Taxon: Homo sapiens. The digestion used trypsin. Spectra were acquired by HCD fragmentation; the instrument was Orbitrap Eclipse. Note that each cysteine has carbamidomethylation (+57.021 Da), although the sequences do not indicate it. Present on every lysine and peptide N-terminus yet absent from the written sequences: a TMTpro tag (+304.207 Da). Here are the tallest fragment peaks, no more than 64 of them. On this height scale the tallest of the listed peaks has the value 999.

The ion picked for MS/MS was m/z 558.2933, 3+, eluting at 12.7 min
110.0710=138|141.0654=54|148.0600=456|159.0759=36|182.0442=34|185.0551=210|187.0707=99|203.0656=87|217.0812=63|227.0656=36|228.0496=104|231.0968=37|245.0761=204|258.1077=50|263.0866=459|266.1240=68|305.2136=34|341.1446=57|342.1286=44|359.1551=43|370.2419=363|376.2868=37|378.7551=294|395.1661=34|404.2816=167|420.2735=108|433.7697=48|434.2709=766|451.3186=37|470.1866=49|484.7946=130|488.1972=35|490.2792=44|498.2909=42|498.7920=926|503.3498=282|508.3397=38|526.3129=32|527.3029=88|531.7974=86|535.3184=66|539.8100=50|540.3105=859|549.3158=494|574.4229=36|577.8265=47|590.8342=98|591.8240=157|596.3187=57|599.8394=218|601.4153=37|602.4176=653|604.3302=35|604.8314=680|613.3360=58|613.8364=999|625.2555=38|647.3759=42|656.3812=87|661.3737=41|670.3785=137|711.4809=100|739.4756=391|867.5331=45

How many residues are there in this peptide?
Its length is 12 residues.

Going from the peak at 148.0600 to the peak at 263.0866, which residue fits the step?
The step is 115.0266; aspartate (D) has residue mass 115.0269 and matches it.

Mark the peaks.
148.06 is y1 +E; 263.09 is y2 +D; 404.28 is b1 +V; 503.35 is b2 +V; 602.42 is b3 +V; 739.48 is b4 +H; 370.24 is b4(2+); 867.53 is b5 +Q; 434.27 is b5(2+); 498.79 is b6(2+) +E; 549.32 is b7(2+) +T; 613.84 is b8(2+) +E; 670.38 is b9(2+) +I; 245.08 is y2-H2O; 490.28 is b6-NH3(2+); 540.31 is b7-H2O(2+); 604.83 is b8-H2O(2+); 661.37 is b9-H2O(2+); 376.29 is a1; 574.42 is a3; 711.48 is a4; 159.08 is int(AD-CO); 187.07 is int(AD); 231.10 is int(ET); 258.11 is int(QE); 266.12 is int(HQ); 341.14 is int(QET-H2O); 359.16 is int(QET); 395.17 is int(HQE); 488.20 is int(QETE); 110.07 is imm H; 305.21 is whole tag

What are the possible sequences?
{"VVVHQETEIADE": "confident"}

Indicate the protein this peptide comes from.
Protein 4.1 (EPB41, P11171), residues 853 to 864.